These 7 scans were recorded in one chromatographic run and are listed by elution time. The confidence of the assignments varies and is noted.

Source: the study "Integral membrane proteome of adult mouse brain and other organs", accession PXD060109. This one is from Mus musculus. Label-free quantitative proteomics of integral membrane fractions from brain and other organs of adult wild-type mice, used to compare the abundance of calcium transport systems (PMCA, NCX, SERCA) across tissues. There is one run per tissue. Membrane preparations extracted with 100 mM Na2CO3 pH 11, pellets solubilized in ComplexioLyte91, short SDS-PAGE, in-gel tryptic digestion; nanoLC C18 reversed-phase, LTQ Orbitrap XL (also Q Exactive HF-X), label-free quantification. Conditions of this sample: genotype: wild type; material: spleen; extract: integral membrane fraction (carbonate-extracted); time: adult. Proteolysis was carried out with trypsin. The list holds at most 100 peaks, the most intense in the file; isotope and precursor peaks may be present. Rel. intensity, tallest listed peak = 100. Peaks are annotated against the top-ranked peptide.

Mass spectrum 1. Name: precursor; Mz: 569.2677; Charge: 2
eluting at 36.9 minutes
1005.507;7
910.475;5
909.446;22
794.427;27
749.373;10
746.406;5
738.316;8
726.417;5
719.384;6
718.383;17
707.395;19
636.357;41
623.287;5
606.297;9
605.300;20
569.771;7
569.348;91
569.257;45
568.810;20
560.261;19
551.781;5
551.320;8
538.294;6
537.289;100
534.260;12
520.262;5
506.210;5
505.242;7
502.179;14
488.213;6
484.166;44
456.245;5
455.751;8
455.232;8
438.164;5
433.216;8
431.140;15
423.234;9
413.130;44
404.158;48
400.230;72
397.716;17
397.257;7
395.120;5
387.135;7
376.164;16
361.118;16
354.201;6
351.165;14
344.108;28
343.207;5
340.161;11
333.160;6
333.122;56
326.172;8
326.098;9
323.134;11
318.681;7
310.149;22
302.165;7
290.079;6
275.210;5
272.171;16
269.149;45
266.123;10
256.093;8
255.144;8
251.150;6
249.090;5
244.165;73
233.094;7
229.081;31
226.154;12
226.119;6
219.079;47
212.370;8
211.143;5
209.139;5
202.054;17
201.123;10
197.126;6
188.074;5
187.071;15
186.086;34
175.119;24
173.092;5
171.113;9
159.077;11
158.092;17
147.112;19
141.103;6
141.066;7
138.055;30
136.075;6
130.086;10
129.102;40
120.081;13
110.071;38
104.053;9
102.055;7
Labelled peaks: y1 = 175.119, y2 = 272.171, y3 = 343.207, y4 = 400.230, y5 = 537.289, y5++ = 269.149, y6 = 636.357, y6++ = 318.681, y7 = 707.395, y7++ = 354.201, y8 = 794.427, y8++ = 397.716, y9 = 909.446, y9++ = 455.232, b2 = 229.081, b3 = 344.108, b4 = 431.140, b5 = 502.179, y1-NH3 = 158.092, y2-NH3 = 255.144, y5-NH3 = 520.262, b3-H2O = 326.098, b4-H2O = 413.130, b5-H2O = 484.166, precursor-H2O++ = 560.261, internal SA-H2O = 141.066, internal SA = 159.077, internal AV = 171.113, internal AD = 187.071, internal GAP = 226.119, internal HGA = 266.123, immonium E = 102.055, immonium H = 110.071, internal AD 13C = 188.074, y5 13C = 538.294
First choice: [+27.9949]-EADSAVHGAPR
Probability correct: 0.90
Other candidates: none
PTMs: formylation on the N-terminus
Formula: C46H72N16O18
Protein: Lysosomal dipeptide transporter MFSD1 (Mfsd1, Q9DC37)
Residues: 17-27
Protein's organism: Mus musculus
Precursor neutral mass: 1136.521 Da

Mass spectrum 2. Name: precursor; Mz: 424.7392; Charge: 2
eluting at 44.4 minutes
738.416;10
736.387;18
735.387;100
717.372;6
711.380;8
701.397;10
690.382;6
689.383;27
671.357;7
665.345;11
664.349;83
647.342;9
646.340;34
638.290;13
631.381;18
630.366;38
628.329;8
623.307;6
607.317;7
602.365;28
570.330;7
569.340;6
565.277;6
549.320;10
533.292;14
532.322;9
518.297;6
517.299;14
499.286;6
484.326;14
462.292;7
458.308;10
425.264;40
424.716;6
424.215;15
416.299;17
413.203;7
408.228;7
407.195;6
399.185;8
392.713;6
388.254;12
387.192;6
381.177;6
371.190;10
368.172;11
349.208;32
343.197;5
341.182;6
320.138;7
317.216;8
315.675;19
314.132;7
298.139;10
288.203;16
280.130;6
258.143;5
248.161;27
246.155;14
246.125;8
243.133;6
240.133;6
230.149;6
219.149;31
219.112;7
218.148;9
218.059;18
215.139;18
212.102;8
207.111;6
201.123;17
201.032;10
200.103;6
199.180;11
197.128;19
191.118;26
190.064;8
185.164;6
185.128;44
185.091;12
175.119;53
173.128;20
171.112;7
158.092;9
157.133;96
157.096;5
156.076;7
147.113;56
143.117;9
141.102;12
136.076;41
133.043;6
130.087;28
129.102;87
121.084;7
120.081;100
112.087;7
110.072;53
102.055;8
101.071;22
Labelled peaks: y1 = 147.113, y2 = 248.161, y3 = 349.208, y4 = 462.292, y5 = 549.320, y6 = 664.349, y7 = 735.387, b2 = 185.128, b4 = 387.192, y1-H2O = 129.102, y1-NH3 = 130.087, y2-H2O = 230.149, y6-H2O = 646.340, y7-H2O = 717.372, a2 = 157.133, y6-H2O 13C = 647.342, y7 13C = 736.387
First choice: LAS[+27.9949]SLTTK
Probability correct: 0.75
Other candidates: LASS[+27.9949]LTTK (confidence 0.15)
Protein: Cytochrome b-c1 complex subunit 2, mitochondrial (Uqcrc2, Q9DB77)
Residues: 85-92
Protein's organism: Mus musculus
Precursor neutral mass: 847.464 Da

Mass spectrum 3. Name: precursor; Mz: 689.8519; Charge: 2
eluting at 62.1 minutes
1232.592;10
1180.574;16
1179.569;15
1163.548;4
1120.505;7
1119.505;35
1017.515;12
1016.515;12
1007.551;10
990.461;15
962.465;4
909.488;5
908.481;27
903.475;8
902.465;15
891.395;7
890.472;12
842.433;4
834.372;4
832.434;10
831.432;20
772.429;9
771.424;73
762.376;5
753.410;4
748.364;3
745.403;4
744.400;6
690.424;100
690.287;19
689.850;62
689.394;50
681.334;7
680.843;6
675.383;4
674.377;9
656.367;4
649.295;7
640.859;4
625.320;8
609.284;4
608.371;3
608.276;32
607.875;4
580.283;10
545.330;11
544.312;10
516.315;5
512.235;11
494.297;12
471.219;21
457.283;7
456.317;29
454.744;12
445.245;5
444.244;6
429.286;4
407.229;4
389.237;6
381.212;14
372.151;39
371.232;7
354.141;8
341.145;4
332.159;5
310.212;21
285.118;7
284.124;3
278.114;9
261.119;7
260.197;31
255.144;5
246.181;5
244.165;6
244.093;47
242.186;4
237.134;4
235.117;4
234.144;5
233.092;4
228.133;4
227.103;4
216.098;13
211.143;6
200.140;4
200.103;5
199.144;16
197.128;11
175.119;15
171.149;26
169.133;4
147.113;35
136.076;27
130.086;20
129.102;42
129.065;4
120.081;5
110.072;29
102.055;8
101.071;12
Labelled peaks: y1 = 147.113, y2 = 260.197, y3 = 389.237, y5 = 545.330, y6 = 674.377, y7 = 771.424, y8 = 908.481, y8++ = 454.744, y9 = 1007.551, b3 = 244.093, b4 = 372.151, b5 = 471.219, b6 = 608.276, b8 = 834.372, b9 = 891.395, b10 = 990.461, b11 = 1119.505, b12 = 1232.592, y1-H2O = 129.102, y1-NH3 = 130.086, y2-H2O = 242.186, y3-H2O = 371.232, y6-H2O = 656.367, y7-H2O = 753.410, y8-H2O = 890.472, b4-H2O = 354.141, a3 = 216.098, a6 = 580.283, a10 = 962.465, precursor-H2O++ = 680.843, precursor-NH3++ = 681.334, precursor++ = 689.850, internal GA = 129.065, internal AQ = 200.103, internal QV-CO = 200.140, internal PE = 227.103, internal QV = 228.133, internal HP = 235.117, internal VH = 237.134, internal PEG = 284.124, internal PEGVE = 512.235, internal PEGVEL = 625.320, immonium Q = 101.071, immonium E = 102.055, immonium H = 110.072, b6 13C = 609.284, y6 13C = 675.383, y7 13C = 772.429, y8 13C = 909.488, b11 13C = 1120.505
First choice: [+27.9949]-SGAQVHPEGVELK
Probability correct: 0.80
Other candidates: none
Precursor neutral mass: 1377.689 Da

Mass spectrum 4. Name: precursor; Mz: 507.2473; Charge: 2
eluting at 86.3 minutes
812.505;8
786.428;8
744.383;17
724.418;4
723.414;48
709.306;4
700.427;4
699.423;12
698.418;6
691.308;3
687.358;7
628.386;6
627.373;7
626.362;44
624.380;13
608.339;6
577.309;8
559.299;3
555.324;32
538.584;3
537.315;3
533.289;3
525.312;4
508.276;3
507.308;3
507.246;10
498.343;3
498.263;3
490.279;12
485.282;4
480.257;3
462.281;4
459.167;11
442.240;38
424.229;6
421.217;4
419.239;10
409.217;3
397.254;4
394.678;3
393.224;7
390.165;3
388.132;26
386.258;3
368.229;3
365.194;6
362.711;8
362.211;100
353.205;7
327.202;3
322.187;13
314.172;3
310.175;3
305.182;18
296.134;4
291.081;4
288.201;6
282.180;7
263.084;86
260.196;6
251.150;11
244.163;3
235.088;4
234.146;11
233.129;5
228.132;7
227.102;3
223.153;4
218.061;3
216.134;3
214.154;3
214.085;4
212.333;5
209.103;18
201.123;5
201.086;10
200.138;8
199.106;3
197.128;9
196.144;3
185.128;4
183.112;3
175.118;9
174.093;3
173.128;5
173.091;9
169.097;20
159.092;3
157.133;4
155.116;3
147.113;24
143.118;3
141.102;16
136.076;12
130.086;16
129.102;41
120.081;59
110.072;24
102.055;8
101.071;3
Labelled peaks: y1 = 147.113, y2 = 234.146, y3 = 305.182, y4 = 442.240, y5 = 555.324, y6 = 626.362, y7 = 723.414, y7++ = 362.211, b2 = 291.081, b3 = 388.132, b4 = 459.167, b6 = 709.306, y1-H2O = 129.102, y1-NH3 = 130.086, y2-H2O = 216.134, y4-H2O = 424.229, y5-H2O = 537.315, y7-H2O++ = 353.205, b6-H2O = 691.308, a2 = 263.084, precursor++ = 507.246, internal PA-CO = 141.102, internal AI-CO = 157.133, internal PA = 169.097, internal AI = 185.128, internal HA = 209.103, internal IH-CO = 223.153, internal IH = 251.150, internal PAI = 282.180, internal HAS = 296.134, internal AIH = 322.187, internal AIHA = 393.224, internal IHAS = 409.217, internal PAIH = 419.239, internal PAIHA = 490.279, internal PAIHAS = 577.309, immonium H = 110.072, immonium F = 120.081, y7++ 13C = 362.711, y7 13C = 724.418
First choice: C[+39.9949]FPAIHASK
Probability correct: 0.75
Other candidates: none
Precursor neutral mass: 1012.480 Da

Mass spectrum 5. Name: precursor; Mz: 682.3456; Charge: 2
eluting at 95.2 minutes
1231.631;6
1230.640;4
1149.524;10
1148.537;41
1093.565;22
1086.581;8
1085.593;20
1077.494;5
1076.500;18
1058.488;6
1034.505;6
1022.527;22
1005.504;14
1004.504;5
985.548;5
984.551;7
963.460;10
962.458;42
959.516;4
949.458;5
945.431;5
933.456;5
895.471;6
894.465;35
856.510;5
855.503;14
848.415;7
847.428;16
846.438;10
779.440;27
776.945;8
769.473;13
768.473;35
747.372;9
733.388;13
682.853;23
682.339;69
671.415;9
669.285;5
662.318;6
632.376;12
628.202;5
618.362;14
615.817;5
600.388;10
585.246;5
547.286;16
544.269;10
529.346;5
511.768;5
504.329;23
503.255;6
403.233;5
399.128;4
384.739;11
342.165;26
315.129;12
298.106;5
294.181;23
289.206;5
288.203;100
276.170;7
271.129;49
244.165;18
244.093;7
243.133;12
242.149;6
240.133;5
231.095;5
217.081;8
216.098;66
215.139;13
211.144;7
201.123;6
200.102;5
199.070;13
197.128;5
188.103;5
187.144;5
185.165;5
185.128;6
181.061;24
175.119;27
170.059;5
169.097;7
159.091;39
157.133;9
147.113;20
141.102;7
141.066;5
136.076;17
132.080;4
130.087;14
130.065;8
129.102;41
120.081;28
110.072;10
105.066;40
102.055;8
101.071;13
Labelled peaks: y1 = 175.119, y2 = 288.203, y3 = 403.233, y5 = 632.376, y6 = 779.440, y7 = 894.465, y8 = 1022.527, y8++ = 511.768, y9 = 1093.565, y9++ = 547.286, b2 = 271.129, b3 = 342.165, b5 = 585.246, b9 = 1076.500, y8-H2O = 1004.504, y8-NH3 = 1005.504, y8-NH3++ = 503.255, b9-H2O = 1058.488, a2 = 243.133, internal AQD = 315.129, immonium Q = 101.071, immonium E = 102.055, immonium F = 120.081, y2 13C = 289.206, y7 13C = 895.471, b9 13C = 1077.494
First choice: [+27.9949]-EIAQDFKTDLR
Probability correct: 0.80
Other candidates: none
Precursor neutral mass: 1362.677 Da

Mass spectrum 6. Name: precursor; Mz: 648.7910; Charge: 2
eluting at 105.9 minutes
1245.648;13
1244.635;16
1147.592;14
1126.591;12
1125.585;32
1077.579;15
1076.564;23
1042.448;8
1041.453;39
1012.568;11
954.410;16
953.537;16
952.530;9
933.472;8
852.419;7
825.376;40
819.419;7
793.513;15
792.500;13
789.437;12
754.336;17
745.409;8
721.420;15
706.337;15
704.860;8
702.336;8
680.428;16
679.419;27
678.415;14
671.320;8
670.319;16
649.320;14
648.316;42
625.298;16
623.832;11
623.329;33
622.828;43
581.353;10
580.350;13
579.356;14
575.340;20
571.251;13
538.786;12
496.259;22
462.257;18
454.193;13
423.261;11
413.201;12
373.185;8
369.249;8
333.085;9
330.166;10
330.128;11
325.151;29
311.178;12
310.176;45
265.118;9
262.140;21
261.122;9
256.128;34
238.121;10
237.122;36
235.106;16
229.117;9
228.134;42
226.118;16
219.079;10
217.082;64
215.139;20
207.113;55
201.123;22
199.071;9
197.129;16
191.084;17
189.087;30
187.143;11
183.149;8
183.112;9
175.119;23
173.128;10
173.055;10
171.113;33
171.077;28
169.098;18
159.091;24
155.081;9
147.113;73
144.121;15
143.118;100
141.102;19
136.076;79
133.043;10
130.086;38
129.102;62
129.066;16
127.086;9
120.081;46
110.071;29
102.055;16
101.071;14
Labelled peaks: y1 = 147.113, y2 = 310.176, y3 = 496.259, y4 = 625.298, y5 = 754.336, y6 = 825.376, y7 = 954.410, y8 = 1041.453, b2 = 256.128, y1-H2O = 129.102, y1-NH3 = 130.086, b2-H2O = 238.121, b3-H2O = 325.151, b4-H2O = 454.193, a2 = 228.134, internal EAE = 330.128, internal ISE = 330.166, immonium E = 102.055, immonium Y = 136.076, immonium W = 159.091, y2 13C = 311.178, y8 13C = 1042.448
First choice: [+27.9949]-NISEAEEWYK
Probability correct: 0.90
Other candidates: none
PTMs: formylation on the N-terminus
Formula: C58H81N13O21
Protein: Desmin (Des, P31001)
Residues: 287-296
Protein's organism: Mus musculus
Precursor neutral mass: 1295.567 Da

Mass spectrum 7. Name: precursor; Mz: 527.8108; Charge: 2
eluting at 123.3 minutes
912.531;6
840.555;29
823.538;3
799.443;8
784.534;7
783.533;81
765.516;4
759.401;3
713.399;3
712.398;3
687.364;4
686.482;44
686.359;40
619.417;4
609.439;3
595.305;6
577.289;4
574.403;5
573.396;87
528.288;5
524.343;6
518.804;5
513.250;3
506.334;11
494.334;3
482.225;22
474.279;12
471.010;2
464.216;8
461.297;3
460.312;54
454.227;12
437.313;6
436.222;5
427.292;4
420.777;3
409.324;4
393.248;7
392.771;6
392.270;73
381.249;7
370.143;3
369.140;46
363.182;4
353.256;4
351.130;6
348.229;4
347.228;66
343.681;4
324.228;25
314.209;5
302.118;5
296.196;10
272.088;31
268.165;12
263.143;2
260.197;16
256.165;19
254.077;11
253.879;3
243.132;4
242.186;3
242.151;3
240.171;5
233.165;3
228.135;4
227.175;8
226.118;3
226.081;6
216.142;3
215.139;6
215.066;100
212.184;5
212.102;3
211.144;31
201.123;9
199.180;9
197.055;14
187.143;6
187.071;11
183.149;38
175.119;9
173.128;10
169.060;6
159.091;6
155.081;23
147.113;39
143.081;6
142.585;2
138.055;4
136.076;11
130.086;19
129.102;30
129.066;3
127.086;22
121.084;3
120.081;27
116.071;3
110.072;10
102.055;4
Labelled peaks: y1 = 147.113, y2 = 260.197, y3 = 347.228, y4 = 460.312, y5 = 573.396, y6 = 686.482, y7 = 783.533, y7++ = 392.270, y8 = 840.555, y8++ = 420.777, b2 = 215.066, b3 = 272.088, b4 = 369.140, b5 = 482.225, b6 = 595.305, y1-H2O = 129.102, y1-NH3 = 130.086, y2-H2O = 242.186, y7-H2O = 765.516, b2-H2O = 197.055, b3-H2O = 254.077, b4-H2O = 351.130, b5-H2O = 464.216, a2 = 187.071, a5 = 454.227, precursor-H2O++ = 518.804, internal GP-CO = 127.086, internal AG = 129.066, internal GP = 155.081, internal IS-CO = 173.128, internal PL-CO = 183.149, internal LL-CO = 199.180, internal IS = 201.123, internal PL = 211.144, internal AGP = 226.118, internal LL = 227.175, internal GPL = 268.165, internal LIS-H2O = 296.196, internal LIS = 314.209, internal PLL = 324.228, internal GPLL = 381.249, internal LLIS = 427.292, internal PLLI = 437.313, internal PLLIS = 524.343, y3 13C = 348.229, b4 13C = 370.143, y7++ 13C = 392.771, y5 13C = 574.403, y7 13C = 784.534
First choice: [+27.9949]-DAGPLLISLK
Probability correct: 0.80
Other candidates: none
Precursor neutral mass: 1053.607 Da